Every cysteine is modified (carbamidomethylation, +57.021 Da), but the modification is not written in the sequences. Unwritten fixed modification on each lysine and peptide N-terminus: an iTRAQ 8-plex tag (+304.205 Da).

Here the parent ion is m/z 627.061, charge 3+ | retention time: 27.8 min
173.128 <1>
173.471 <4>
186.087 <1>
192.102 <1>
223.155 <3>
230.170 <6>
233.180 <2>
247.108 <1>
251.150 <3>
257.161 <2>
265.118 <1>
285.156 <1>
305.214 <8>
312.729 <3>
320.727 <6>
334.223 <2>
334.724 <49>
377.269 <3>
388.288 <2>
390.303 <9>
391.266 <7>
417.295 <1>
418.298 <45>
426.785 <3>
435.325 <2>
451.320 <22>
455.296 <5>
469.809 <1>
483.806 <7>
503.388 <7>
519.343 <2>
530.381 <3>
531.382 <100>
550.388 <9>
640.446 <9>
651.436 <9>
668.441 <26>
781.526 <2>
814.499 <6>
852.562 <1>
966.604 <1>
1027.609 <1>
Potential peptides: {"LLHIAGGVYTVK": "99%"}
PTMs: only the fixed ones
Chemical formula: C74[13C]14H147N21[15N]2O21
Bonds covered: 11 of 11
Order not fixed by the main ion series: none
Fragment matches: 186.087 is internal AGG; 223.155 is internal LH-CO; 247.108 is internal YT-H2O; 251.150 is internal LH; 265.118 is internal YT; 285.156 is internal AGGV; 305.214 is intact tag; 334.724 is b3 2+; 390.303 is a1; 391.266 is b4 2+; 418.298 is b1; 426.785 is b5 2+; 451.320 is y1; 455.296 is b6 2+; 483.806 is b7 2+; 503.388 is a2; 531.382 is b2; 550.388 is y2; 640.446 is a3; 651.436 is y3; 668.441 is b3; 781.526 is b4; 814.499 is y4; 852.562 is b5; 966.604 is b7; 1027.609 is y7

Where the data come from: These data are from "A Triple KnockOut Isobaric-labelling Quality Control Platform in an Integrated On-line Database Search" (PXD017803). The sample analysed here came from Saccharomyces cerevisiae. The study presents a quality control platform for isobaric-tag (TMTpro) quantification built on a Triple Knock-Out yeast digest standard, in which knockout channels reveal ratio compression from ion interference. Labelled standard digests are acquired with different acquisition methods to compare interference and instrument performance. Protease used: trypsin. Fragmentation | HCD.